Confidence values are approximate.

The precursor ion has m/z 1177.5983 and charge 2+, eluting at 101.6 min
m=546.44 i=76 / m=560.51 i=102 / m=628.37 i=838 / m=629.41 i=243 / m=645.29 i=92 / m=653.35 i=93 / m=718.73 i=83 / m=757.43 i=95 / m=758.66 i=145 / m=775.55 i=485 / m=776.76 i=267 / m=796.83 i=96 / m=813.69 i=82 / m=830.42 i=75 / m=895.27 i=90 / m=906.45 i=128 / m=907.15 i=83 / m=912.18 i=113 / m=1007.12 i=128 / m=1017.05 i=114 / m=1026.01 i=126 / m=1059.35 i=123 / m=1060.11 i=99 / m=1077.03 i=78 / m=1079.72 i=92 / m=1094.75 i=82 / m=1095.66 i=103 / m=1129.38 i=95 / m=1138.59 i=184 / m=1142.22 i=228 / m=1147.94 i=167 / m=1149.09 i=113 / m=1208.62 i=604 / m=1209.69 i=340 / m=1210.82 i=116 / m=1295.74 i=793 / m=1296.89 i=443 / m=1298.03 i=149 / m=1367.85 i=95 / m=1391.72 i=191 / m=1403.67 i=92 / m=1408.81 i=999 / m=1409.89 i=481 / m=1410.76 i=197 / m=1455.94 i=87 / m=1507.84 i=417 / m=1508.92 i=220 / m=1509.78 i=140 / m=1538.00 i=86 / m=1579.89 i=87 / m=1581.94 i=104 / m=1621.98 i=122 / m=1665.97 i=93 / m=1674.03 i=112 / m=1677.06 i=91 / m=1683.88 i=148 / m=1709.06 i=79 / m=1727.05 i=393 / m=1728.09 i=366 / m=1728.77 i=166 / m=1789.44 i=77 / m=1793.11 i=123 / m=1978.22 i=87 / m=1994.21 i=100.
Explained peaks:
1408.81 → y14
628.37 → y6
1295.74 → y13
1208.62 → y12
775.55 → y7
1409.89 → y14 isotope
1296.89 → y13 isotope
1507.84 → y15
1727.05 → b16
1728.09 → b16 isotope
1209.69 → y12 isotope
629.41 → y6 isotope
1508.92 → y15 isotope
1391.72 → y14-NH3
906.45 → y8
1994.21 → b19
757.43 → y7-H2O
1579.89 → b15
1094.75 → y10
1709.06 → b16-H2O
546.44 → b4-NH3
830.42 → b7-NH3
Hits:
#1 K(+43.01)DLYGNIVLSGGSTMFPGIADR (60%)
#2 (+43.01)-KDLYGNIVLSGGSTMFPGIADR (25%)
#3 anything else (15%)
The doubt is over which residue is modified.

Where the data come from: The study covers Triticum aestivum and [Pennisetum] glaucum subsp. monodii. Comparative physiological and proteomic study of drought stress responses in drought-tolerant and susceptible genotypes of pearl millet (843-22B, ICTP8203) and wheat (White Fife, TRI 5630). Roots, leaves and seeds were collected from well-watered control and drought-stressed plants with four biological replicates per condition to define stay-green and senescence proteome signatures. Conditions of this sample: extract: total protein, SDS-PAGE pre-fractionated, in-gel tryptic digest. Digested with trypsin. Acquisition: CID on LTQ Orbitrap Elite. The fragment scans are low resolution (about ±0.5 m/z).